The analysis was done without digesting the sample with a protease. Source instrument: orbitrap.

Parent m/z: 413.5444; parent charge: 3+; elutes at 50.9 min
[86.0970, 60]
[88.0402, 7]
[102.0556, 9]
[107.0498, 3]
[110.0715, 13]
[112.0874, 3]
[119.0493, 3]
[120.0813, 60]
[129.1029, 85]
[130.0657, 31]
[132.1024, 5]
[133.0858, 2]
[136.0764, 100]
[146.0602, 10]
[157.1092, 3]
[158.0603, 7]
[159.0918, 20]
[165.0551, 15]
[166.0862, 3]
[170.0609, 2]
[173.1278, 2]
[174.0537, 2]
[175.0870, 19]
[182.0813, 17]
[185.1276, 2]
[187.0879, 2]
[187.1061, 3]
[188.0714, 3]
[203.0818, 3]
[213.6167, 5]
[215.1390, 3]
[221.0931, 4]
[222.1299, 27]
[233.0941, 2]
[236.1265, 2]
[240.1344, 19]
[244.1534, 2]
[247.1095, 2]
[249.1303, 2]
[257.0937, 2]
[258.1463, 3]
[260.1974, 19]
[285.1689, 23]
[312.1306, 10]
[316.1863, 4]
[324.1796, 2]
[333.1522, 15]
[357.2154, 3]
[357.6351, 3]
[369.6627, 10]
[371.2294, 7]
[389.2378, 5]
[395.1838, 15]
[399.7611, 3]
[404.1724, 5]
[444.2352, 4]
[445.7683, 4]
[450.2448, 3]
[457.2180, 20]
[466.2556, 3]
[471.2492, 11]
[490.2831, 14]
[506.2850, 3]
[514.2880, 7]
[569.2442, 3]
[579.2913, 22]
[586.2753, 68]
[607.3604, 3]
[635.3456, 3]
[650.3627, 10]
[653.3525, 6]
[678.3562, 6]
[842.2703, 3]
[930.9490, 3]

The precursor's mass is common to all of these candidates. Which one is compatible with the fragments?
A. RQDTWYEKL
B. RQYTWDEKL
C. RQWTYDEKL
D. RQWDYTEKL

Option D: RQWDYTEKL. The counts of b and y ions that match are 4 for A, 4 for B, 6 for C and 9 for D.

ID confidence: 0.99
Assignments: y1 132.1024, y2 260.1974, y3 389.2378, y4 490.2831, y5 653.3525, b2 285.1689, b3 471.2492, b3++ 236.1265, b4 586.2753, y3-H2O 371.2294, y5-H2O 635.3456, b4-NH3 569.2442, Imm-L/I 86.0970, Imm-D 88.0402, Imm-E 102.0556, Imm-R-NH3 112.0874, Imm-Y 136.0764, Imm-W 159.0918